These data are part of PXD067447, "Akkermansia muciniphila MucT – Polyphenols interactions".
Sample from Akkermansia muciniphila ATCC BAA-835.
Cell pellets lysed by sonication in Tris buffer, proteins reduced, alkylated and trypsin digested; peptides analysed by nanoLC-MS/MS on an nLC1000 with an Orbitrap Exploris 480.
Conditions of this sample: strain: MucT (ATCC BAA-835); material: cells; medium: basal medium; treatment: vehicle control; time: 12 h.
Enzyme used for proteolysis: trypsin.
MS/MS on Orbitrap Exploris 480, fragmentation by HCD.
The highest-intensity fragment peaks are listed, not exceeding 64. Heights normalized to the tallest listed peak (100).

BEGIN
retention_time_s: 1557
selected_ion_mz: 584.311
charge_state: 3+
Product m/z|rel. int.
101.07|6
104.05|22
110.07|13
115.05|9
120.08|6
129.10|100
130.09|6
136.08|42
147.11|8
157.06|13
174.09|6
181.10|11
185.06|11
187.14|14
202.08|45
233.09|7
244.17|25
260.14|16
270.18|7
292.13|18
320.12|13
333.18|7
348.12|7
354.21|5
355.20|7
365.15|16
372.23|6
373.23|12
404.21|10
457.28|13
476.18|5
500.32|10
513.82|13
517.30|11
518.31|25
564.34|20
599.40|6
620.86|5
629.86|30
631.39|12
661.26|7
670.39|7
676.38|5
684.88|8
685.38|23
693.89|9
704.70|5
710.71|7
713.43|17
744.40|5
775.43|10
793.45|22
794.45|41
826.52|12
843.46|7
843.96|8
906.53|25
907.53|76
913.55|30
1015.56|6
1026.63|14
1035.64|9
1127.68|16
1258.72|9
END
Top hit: SNYQMTLSLNVKQPK, 99%
PTMs: none
Calculated monoisotopic mass: 1749.9084 Da
Matched intensity: 59%
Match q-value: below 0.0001
Protein: Uncharacterized protein (Amuc_0364, B2UMZ7)
Location: 154-168
Precursor neutral mass: 1749.911 Da
Stretches of unproven order: S1-N2, N10-V11
Ion assignments: {"101.07": "immonium Q", "104.05": "immonium M", "129.10": "y1-H2O", "130.09": "y1-NH3", "136.08": "immonium Y", "147.11": "y1", "174.09": "a2", "185.06": "b2-NH3", "202.08": "b2", "233.09": "int(MT)", "244.17": "y2", "292.13": "int(YQ)", "348.12": "b3-NH3", "354.21": "y3-H2O", "355.20": "y3-NH3", "365.15": "b3", "372.23": "y3", "457.28": "y8^2", "476.18": "b4-NH3", "500.32": "y4", "513.82": "y9^2", "564.34": "y10^2", "620.86": "y11-H2O^2", "629.86": "y11^2", "684.88": "y12-H2O^2", "685.38": "y12-NH3^2", "693.89": "y12^2", "713.43": "y6", "775.43": "y13^2", "826.52": "y7", "913.55": "y8", "1026.63": "y9", "1127.68": "y10", "1258.72": "y11"}
Likely interfering peptide: MKLYIIAGEK (2+, m/z 583.34): b2 260.14, y3 333.18, b3 373.23, y4 404.21, y5 517.30, y7 793.45, y8 906.53